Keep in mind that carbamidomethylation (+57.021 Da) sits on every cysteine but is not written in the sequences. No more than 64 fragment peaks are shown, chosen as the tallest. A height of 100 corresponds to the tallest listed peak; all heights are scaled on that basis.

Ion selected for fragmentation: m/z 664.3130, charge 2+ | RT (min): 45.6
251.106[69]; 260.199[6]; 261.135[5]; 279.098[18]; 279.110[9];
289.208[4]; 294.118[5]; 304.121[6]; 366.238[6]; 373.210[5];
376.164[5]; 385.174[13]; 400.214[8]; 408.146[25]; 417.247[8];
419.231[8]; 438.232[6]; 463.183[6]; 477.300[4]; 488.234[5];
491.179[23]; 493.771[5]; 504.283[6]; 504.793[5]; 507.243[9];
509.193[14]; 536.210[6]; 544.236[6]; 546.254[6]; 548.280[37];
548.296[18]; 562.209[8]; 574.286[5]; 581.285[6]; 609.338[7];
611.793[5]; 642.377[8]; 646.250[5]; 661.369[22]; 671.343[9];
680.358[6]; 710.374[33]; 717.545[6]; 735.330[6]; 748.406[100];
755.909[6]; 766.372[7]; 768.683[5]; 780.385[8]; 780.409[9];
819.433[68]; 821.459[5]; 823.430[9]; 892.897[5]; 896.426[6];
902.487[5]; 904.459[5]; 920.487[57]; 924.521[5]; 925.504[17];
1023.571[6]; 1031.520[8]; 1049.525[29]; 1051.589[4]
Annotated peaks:
251.106	a2
279.098	b2
373.210	int. TASL
400.214	y3-NH3
408.146	b3
417.247	y3
491.179	b4-H2O
509.193	b4
548.280	y4
562.209	b5-H2O
661.369	y5
748.406	y6
819.433	y7
902.487	y8-H2O
920.487	y8
1031.520	y9-H2O
1049.525	y9
First choice: DYETASLMEIR, probability 0.99
Mods: none
Molecular formula: C56H90N14O21S
Share of listed intensity explained: 60%

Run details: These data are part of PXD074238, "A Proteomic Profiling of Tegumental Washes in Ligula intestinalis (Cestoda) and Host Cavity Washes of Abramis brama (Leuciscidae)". The study characterises the host–parasite interface between Ligula intestinalis plerocercoids and their fish host, the common bream. Proteomes of tegumental washes from the parasite surface and of body cavity washes from infected and uninfected bream were compared, with each sample run in duplicate. Washes in PBS with protease inhibitors; SDS lysis, TCEP reduction, chloroacetamide alkylation, S-Trap trypsin digestion; nano-LC on Aurora C18 column, 70-min gradient; timsTOF Pro positive-mode DDA-PASEF. Recorded for this sample: extract: PBS wash with protease inhibitors. Proteolytic enzyme: trypsin. Instrument for these spectra: timsTOF Pro.